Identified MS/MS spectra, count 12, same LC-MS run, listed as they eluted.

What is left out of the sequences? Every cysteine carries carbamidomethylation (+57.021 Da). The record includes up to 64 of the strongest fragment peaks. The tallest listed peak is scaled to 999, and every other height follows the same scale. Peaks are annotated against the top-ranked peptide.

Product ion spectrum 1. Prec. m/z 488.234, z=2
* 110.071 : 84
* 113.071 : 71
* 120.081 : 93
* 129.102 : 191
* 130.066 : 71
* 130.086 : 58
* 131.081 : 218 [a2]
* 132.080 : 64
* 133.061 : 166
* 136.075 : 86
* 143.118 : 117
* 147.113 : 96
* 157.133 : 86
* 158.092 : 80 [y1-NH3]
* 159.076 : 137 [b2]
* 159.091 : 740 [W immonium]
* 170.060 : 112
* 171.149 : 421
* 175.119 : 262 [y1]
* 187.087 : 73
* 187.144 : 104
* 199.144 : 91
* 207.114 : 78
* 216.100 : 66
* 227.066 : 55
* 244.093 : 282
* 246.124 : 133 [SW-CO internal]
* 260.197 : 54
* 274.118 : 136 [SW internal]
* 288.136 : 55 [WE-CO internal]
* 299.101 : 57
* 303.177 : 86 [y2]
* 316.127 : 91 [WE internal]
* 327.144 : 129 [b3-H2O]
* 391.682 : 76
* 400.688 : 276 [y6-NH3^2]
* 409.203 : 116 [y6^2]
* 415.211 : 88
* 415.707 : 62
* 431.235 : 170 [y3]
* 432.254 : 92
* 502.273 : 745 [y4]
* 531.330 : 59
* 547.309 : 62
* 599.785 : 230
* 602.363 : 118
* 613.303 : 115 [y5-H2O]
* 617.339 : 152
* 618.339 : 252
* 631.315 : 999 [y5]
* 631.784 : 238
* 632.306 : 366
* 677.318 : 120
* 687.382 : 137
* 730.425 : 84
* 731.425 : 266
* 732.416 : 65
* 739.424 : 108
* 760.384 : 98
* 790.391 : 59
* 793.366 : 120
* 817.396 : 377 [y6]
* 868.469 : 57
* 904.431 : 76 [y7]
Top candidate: ASWEAQQR - very high
Mods: none
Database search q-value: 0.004
Precursor neutral mass: 974.453 Da

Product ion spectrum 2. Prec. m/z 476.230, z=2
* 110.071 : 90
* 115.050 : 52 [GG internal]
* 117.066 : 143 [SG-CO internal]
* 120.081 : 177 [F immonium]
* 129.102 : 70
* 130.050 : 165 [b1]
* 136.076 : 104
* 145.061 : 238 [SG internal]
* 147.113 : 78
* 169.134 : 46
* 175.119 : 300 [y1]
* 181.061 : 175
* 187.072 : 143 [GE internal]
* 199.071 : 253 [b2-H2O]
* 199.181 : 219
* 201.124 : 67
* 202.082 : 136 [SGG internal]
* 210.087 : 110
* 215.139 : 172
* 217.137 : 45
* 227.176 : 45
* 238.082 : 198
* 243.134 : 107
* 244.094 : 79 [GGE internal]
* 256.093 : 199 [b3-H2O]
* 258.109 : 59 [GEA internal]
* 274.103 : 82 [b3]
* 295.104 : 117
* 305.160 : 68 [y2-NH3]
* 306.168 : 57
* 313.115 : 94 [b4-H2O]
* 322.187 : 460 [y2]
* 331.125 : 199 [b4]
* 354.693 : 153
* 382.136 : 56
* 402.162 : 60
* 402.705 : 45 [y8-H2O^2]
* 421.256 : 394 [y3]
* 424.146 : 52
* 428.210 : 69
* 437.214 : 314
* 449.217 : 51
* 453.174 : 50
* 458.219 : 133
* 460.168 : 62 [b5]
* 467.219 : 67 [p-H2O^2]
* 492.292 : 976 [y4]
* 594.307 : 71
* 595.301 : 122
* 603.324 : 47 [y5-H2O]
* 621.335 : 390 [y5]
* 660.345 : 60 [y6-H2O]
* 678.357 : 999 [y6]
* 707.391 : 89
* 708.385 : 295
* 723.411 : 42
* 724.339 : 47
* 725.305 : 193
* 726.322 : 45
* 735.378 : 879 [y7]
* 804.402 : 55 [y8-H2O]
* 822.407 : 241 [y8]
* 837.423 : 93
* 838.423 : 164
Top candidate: [Acetyl]-SSGGEAVFR - very high
Mods: acetylation on the N-terminus
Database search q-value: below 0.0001
Precursor neutral mass: 950.445 Da

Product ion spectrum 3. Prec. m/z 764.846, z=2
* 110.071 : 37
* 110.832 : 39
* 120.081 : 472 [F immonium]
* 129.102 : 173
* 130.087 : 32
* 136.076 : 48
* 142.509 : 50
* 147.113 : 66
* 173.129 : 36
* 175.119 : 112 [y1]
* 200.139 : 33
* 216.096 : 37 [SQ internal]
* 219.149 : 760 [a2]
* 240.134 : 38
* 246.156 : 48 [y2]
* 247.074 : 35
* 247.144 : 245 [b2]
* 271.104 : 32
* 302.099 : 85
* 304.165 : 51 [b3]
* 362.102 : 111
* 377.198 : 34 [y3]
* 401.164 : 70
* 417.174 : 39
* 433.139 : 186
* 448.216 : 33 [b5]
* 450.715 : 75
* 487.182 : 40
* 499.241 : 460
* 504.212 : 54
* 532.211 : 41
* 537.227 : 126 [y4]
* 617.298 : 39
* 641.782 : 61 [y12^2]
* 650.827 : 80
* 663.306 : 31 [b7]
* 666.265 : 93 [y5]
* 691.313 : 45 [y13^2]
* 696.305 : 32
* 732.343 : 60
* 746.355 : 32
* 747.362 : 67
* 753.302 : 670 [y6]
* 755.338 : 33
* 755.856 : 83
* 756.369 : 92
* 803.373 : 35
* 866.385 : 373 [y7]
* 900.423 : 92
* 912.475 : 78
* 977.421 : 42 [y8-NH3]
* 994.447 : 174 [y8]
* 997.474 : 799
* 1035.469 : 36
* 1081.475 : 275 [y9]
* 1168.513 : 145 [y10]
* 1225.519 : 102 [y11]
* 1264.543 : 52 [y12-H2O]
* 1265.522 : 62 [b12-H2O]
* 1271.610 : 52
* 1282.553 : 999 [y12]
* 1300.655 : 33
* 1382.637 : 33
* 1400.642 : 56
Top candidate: FVGGSSQISECMAR - very high
Mods: only the fixed ones
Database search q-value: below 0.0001
Precursor neutral mass: 1527.677 Da

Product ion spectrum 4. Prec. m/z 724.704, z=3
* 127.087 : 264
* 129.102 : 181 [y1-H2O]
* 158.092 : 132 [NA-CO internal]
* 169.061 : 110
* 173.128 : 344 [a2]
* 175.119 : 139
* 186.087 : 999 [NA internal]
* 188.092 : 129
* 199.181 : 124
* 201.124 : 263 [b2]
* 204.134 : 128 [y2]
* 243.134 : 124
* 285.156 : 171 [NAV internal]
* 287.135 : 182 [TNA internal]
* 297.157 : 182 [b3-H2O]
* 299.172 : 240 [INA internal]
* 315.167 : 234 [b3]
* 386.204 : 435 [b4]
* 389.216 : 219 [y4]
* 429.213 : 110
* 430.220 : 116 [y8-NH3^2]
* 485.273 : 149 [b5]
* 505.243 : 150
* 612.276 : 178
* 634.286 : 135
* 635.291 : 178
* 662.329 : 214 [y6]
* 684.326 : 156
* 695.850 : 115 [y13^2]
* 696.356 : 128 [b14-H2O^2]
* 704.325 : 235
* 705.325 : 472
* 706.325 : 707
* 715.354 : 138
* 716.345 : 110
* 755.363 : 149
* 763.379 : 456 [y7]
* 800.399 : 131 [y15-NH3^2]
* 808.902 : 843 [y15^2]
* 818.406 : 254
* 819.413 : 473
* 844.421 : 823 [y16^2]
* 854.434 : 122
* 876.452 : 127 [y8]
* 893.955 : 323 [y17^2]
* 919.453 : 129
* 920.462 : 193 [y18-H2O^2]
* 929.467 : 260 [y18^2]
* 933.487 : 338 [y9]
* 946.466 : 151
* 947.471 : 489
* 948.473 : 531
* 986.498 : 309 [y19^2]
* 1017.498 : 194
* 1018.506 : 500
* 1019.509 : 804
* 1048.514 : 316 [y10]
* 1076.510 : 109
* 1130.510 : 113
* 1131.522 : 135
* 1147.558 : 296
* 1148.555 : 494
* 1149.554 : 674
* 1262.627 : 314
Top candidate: VTNAVAPEKDVDGLTCINAGK - very high
Mods: only the fixed ones
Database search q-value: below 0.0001
Precursor neutral mass: 2171.090 Da

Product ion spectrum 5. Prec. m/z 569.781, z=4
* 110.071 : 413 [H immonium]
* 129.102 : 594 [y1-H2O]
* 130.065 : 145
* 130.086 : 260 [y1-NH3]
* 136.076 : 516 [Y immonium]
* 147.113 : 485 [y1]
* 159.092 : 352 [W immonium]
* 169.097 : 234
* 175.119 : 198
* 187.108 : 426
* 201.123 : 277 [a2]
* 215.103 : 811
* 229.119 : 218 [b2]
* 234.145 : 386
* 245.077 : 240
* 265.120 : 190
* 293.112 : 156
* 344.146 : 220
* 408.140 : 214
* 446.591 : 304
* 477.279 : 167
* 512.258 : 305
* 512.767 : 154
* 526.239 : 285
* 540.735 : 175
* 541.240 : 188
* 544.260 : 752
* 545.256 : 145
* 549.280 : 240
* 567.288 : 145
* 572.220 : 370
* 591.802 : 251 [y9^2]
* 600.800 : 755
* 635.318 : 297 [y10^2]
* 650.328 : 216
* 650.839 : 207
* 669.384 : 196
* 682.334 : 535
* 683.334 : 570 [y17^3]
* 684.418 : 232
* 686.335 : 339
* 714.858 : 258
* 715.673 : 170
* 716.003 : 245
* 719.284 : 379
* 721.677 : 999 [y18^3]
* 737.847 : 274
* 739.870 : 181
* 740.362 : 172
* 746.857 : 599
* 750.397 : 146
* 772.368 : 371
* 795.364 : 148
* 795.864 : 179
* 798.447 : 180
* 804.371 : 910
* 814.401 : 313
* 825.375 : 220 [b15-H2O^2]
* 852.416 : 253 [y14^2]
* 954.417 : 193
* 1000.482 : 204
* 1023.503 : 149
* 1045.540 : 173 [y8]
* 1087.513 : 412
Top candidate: IDTDKDGYVSHGELHYWIK - high
Mods: none
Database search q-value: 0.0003
Precursor neutral mass: 2275.095 Da

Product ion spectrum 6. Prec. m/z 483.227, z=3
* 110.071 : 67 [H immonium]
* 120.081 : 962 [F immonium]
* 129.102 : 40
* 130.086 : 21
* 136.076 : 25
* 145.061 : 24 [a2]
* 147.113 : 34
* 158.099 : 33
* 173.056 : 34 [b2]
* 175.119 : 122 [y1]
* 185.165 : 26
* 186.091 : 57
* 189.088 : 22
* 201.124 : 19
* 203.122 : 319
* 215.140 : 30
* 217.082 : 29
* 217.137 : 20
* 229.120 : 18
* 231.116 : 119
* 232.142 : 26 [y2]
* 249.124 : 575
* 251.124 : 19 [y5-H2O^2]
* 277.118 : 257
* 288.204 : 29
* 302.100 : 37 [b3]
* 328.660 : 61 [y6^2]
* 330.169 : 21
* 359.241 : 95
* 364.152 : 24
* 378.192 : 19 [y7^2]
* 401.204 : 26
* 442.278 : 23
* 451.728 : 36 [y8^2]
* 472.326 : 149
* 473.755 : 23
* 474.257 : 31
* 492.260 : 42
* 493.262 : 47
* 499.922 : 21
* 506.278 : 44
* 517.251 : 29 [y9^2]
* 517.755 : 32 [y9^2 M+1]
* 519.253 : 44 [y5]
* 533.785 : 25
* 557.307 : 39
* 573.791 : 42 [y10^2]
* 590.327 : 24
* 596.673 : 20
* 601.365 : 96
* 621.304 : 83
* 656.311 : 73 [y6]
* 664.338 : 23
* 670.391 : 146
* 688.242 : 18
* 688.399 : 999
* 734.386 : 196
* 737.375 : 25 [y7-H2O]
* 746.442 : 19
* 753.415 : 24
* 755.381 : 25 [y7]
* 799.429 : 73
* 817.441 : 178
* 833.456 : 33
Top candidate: DGELMFVHSAEGR - very high
Mods: none
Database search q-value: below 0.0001
Precursor neutral mass: 1446.659 Da
Probable co-eluting peptide: FESELAIR, 2+, precursor 482.76. Ions: b2 277.118, y2 288.204, y3 359.241, b3 364.152, y4 472.326, y5 601.365, y6 688.399, y7 817.441

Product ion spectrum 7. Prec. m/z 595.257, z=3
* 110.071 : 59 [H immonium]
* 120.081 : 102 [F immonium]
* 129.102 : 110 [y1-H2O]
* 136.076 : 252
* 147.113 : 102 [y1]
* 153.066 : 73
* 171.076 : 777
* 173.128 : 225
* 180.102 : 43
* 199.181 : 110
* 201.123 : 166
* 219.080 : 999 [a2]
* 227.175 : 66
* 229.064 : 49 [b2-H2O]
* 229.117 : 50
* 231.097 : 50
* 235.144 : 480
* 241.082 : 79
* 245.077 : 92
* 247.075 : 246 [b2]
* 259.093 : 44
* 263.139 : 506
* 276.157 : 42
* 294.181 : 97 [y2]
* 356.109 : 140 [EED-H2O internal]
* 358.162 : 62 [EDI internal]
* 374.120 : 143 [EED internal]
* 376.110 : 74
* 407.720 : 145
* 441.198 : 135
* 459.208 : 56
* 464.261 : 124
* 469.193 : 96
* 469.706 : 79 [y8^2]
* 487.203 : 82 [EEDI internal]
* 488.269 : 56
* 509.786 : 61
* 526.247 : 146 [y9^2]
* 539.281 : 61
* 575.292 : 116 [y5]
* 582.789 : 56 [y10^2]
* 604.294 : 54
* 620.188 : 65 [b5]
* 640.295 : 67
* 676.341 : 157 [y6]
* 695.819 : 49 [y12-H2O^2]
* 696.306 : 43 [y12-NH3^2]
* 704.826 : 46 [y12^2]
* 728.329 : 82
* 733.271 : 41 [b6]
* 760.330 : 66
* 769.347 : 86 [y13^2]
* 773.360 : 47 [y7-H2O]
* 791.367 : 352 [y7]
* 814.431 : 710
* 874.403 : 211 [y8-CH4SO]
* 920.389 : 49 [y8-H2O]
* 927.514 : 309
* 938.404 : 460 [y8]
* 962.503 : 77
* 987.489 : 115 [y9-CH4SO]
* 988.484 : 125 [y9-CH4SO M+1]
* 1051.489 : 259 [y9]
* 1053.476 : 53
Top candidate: DMEEDIIM[Oxidation]DTSGHFK - very high
Mods: oxidation on M8
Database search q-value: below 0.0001
Precursor neutral mass: 1782.749 Da

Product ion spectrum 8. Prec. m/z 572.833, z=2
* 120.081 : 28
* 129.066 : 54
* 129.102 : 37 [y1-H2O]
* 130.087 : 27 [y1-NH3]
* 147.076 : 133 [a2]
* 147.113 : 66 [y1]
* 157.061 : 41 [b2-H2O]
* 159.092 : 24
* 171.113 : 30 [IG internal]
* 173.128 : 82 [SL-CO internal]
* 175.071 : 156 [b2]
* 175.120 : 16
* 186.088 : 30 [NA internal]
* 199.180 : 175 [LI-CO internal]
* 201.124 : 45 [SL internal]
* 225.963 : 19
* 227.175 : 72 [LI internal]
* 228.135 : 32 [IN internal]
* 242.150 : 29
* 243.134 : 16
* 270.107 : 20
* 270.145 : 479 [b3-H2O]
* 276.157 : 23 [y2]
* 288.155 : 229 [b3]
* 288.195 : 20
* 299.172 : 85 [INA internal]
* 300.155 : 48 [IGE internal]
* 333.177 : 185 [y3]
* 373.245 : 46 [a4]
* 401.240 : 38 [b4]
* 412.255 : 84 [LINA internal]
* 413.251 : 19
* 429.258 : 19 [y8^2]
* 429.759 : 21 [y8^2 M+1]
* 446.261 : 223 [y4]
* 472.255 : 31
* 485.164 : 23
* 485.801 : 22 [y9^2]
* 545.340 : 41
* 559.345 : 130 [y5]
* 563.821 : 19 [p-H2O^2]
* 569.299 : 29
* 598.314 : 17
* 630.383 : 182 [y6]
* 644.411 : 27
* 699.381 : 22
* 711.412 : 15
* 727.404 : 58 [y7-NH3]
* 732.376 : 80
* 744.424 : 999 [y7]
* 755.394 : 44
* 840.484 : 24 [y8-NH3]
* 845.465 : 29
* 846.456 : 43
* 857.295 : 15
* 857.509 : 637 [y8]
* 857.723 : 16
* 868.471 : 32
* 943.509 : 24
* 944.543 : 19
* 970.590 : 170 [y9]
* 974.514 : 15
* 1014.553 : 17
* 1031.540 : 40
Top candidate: SSLINAIIGEK - very high
Mods: none
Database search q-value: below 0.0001
Precursor neutral mass: 1143.651 Da

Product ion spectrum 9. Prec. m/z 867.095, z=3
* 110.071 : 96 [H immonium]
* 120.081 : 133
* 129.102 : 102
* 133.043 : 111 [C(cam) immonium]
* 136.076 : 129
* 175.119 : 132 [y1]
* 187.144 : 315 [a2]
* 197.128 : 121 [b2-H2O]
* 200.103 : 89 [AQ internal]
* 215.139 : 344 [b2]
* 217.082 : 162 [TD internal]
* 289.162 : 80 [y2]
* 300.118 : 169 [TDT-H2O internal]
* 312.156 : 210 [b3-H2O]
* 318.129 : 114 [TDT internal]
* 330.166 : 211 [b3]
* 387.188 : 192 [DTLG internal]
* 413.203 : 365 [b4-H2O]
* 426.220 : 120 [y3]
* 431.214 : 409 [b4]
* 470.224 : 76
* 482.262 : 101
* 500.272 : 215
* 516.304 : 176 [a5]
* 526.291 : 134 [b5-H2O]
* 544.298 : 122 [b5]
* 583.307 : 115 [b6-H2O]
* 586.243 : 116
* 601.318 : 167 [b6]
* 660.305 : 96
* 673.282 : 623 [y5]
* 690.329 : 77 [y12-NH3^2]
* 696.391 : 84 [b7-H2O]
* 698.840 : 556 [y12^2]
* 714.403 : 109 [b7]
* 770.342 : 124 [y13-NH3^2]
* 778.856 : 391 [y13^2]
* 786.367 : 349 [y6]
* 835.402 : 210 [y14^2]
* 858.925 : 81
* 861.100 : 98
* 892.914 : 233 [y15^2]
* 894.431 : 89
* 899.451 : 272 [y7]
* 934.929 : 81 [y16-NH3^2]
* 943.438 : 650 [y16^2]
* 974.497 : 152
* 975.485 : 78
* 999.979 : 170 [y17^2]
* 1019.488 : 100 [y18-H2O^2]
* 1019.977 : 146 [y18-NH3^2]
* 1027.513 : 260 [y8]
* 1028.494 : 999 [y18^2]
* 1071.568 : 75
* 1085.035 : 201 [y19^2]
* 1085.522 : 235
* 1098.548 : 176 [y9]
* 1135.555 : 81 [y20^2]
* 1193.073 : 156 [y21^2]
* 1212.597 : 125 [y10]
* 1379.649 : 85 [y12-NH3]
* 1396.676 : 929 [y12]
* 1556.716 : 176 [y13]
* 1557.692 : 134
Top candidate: LTDTLGLTDLCPSNAQLISCHNR - very high
Mods: only the fixed ones
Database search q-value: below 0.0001
Precursor neutral mass: 2598.263 Da

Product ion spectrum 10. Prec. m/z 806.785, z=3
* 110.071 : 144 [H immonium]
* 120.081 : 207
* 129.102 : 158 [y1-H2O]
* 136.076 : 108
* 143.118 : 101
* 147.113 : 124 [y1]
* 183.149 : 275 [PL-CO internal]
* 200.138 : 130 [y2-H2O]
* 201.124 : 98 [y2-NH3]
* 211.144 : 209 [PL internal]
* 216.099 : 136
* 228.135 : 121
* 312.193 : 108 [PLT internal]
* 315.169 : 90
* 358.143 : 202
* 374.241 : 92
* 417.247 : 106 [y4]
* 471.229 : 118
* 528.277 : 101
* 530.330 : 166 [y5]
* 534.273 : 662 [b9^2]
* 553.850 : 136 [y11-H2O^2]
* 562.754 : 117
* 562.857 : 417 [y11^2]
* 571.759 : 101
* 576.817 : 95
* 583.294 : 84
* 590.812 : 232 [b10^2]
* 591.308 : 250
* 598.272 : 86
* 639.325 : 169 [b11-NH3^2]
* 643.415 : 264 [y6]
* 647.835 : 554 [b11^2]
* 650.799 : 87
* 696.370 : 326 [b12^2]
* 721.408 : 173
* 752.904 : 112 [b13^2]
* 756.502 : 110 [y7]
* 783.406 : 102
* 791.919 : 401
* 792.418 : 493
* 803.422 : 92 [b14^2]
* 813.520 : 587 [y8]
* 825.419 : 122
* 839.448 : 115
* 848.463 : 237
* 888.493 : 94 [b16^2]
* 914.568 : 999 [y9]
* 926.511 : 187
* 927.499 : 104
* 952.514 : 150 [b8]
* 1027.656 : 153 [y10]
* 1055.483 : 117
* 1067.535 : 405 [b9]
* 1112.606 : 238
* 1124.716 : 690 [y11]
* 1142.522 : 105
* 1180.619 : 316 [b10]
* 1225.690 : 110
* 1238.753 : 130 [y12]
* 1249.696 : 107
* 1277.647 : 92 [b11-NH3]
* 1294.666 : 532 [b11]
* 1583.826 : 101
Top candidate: KELHETTIDINPLTGIILQAAK - high
Mods: none
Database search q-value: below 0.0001
Precursor neutral mass: 2417.333 Da
Probable co-eluting peptide: NLAHFLEDDSASQVLPMEISVSNTHINLK, 4+, precursor 806.41. Ions: b2 228.135, y3 374.241, y8 926.511, b9 1055.483, y10 1112.606, y11 1225.690

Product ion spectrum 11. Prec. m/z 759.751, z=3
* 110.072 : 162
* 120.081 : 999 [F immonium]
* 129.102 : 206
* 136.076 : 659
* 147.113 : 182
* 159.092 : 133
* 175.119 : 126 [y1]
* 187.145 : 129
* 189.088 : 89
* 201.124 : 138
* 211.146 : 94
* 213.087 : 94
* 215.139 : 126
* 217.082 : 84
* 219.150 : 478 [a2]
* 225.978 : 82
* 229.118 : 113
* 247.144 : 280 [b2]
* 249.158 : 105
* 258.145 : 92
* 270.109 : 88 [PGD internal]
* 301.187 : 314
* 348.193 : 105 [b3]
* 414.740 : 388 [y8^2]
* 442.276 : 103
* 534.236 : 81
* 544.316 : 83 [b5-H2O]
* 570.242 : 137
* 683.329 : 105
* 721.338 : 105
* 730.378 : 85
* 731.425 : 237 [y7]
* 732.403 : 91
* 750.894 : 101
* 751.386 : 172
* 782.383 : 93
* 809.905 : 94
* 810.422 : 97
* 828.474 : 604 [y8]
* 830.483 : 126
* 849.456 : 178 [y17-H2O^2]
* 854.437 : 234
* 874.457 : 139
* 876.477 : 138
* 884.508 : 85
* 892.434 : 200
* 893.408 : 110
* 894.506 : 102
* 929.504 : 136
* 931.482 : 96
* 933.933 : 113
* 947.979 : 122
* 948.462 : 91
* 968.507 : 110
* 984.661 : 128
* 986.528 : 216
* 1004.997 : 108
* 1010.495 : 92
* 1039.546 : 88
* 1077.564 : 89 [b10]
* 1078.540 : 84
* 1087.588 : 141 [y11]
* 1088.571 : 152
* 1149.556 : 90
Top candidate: FVTLTPGDVFLTGTPPGVGVFR - high
Mods: none
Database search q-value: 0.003
Precursor neutral mass: 2276.231 Da

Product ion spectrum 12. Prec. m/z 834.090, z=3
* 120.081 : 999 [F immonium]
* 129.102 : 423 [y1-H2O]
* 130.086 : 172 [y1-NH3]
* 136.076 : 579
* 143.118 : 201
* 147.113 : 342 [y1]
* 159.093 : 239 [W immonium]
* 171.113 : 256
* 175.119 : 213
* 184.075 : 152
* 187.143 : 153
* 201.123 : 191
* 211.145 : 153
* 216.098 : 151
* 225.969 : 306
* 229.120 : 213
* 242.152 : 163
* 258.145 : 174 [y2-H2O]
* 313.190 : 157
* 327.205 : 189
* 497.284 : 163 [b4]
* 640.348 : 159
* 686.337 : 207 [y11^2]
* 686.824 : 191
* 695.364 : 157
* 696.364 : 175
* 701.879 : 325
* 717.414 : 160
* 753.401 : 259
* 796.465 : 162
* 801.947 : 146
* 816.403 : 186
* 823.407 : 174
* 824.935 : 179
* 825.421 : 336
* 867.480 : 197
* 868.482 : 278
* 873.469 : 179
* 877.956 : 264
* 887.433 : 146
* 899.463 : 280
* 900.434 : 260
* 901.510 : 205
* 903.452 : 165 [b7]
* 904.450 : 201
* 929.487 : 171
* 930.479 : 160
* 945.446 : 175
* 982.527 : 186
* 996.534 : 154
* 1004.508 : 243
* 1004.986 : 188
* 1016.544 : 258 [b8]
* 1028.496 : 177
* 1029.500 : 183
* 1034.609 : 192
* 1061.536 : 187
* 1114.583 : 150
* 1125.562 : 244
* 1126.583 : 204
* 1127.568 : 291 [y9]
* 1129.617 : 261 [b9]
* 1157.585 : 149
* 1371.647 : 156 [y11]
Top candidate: FVHIMFQLLPM[Oxidation]SFLNWFGEK - high
Mods: oxidation on M11
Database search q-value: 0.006
Precursor neutral mass: 2499.248 Da

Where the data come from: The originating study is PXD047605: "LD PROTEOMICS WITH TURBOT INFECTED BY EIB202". Material from Scophthalmus maximus was analysed. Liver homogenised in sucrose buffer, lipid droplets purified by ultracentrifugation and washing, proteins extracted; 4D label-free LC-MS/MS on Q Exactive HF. Recorded for this sample: material: liver lipid droplets; time: 48 hours post-injection; treatment: PBS injection (control). Enzyme used for proteolysis: trypsin. Fragmentation was carried out by HCD, with Q Exactive HF as the instrument.